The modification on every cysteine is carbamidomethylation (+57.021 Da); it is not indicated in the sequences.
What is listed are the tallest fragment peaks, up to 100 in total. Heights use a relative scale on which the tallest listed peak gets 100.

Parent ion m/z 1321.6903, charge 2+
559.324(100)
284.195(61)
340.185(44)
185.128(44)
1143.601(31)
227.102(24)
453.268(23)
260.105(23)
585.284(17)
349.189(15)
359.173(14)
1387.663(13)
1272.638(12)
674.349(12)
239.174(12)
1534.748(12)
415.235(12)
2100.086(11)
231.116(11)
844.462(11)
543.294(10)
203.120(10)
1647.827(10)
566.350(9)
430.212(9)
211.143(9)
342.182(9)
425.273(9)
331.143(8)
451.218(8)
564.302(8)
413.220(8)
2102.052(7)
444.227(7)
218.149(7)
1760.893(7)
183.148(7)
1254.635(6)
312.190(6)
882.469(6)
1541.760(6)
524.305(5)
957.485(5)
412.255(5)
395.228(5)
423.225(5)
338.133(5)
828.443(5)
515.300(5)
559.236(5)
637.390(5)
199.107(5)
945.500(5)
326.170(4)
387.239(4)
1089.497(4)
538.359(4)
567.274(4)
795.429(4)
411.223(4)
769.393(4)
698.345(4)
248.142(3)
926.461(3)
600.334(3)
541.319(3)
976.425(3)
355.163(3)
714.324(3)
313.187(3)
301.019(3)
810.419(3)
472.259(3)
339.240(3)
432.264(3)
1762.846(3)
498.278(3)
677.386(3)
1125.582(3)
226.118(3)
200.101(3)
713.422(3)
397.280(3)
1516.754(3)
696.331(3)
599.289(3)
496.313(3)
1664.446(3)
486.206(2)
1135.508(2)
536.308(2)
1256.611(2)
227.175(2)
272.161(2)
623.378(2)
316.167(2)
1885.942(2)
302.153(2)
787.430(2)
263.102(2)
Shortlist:
- ALVMQPEIILFDEPTTGLDPLMAK: near certain, 99%
Modified residues: none
Chemical formula: C120H196N26O36S2
Monoisotopic mass: 2641.3747 Da
Precursor error: -3.3 ppm
Intensity explained: 74%
Cleavages seen: 18 of 23
Protein's organism: Nitrospira moscoviensis
Measured neutral mass: 2641.366 Da
What each peak is:
218.149 y2 +AK
349.189 y3 +M
559.324 y5 +PL
674.349 y6 +D
787.430 y7 +L
844.462 y8 +G
945.500 y9 +T
1143.601 y11 +PT
1272.638 y12 +E
1387.663 y13 +D
1534.748 y14 +F
1647.827 y15 +L
1760.893 y16 +I
2100.086 y19 +PEI
185.128 b2 +AL
284.195 b3 +V
415.235 b4 +M
543.294 b5 +Q
769.393 b7 +PE
882.469 b8 +I
1125.582 y11-H2O
1254.635 y12-H2O
387.239 a4
515.300 a5
183.148 int PL-CO
199.107 int PT
203.120 int VM-CO
211.143 int PL
226.118 int QP
227.102 int PE
227.175 int II
231.116 int VM
260.105 int MQ
263.102 int FD
272.161 int TGL
316.167 int LMA
326.170 int LDP
340.185 int PEI
342.182 int PLM
359.173 int VMQ
413.220 int PLMA
453.268 int PEII
472.259 int LVMQ
566.350 int PEIIL
585.284 int PTTGLD
713.422 int PEIILF

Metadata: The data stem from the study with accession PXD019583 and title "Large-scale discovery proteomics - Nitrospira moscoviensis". The sample was prepared from Nitrospira moscoviensis. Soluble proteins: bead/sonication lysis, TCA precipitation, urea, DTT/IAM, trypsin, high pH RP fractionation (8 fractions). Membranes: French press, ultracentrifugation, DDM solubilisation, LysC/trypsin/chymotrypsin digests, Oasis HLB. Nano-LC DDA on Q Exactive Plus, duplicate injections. The sample: run type: fraction series; strain: M-1; genome: NZ_CP011801.1; material: cells; medium: NOB mineral salts medium with nitrite; setting: membrane bioreactor, steady state; extract: soluble protein fraction, high pH reversed-phase fractionated; fraction: high pH fraction 6. Proteins were subjected to digestion with trypsin.